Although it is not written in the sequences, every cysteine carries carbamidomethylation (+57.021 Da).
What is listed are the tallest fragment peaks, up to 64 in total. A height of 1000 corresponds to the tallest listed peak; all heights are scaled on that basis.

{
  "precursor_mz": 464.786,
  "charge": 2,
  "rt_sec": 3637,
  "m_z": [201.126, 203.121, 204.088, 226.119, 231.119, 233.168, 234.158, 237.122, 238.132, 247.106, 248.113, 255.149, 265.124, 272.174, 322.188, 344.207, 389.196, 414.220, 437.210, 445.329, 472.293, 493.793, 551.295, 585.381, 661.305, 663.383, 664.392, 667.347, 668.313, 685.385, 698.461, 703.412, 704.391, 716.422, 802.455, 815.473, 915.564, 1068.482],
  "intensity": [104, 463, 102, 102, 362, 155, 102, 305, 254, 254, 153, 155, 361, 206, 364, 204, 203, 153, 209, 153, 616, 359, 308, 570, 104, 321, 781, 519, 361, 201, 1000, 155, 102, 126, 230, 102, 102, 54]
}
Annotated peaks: 272.174 is y2 +PR, 472.293 is y4 +SL, 585.381 is y5 +L, 698.461 is y6 +I, 231.119 is b2 +MV, 344.207 is b3 +I, 255.149 is y2-NH3, 203.121 is a2
Suggested sequence: MVILSLPR
Confidence in the match: 98%
Modified residues: none | Theoretical neutral mass: 927.5576 Da | Matched intensity: 34% | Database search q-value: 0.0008 | Neutral mass: 927.557 Da | Order taken from the database: M1-V2, S5-L6, P7-R8

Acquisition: The specimen is from Oncorhynchus mykiss. The sample: material: posterior intestinal mucosa; treatment: Yersinia ruckeri biotype 1 (CSF007-82) bath exposure; time: 3 days post exposure; extract: FASP tryptic digest. The protease used was trypsin. Data were collected on TripleTOF 5600.